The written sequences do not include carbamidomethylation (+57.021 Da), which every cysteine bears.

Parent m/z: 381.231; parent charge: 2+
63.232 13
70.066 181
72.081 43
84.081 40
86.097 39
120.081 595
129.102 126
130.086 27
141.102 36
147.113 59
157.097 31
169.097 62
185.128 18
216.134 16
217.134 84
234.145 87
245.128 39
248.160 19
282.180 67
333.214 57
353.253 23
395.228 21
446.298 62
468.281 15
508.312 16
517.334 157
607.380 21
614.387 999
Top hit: FPALVSK (99%)
Mods: none | Elemental formula: C37H60N8O9 | Monoisotopic mass: 760.4483 Da | Intensity explained: 95% | Precursor neutral mass: 760.447 Da | Residues the ladder does not order: none
Ion assignments: 614.387 = y6; 120.081 = Imm-F; 70.066 = Imm-P; 517.334 = y5; 129.102 = y1-18; 234.145 = y2; 217.134 = a2; 282.180 = internal-PAL; 169.097 = internal-PA; 446.298 = y4; 147.113 = y1; 333.214 = y3; 72.081 = Imm-V; 84.081 = Imm-K-17; 86.097 = Imm-L/I; 245.128 = b2; 141.102 = internal-PA-28; 130.086 = y1-17; 185.128 = internal-AL; 216.134 = y2-18; 468.281 = internal-PALVS

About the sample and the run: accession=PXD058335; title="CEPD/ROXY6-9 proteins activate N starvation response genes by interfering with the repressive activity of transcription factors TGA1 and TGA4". The specimen is from Arabidopsis thaliana. Conditions of this sample: strain: Col-0; material: root; treatment: biotin 150 µM, 1 h; extract: streptavidin pull-down of biotinylated proteins. Protein cleavage by trypsin. Tandem mass spectra were obtained on Q Exactive HF. Peaks come from MaxQuant's processed lists, in which most multiply charged fragments are given as 1+.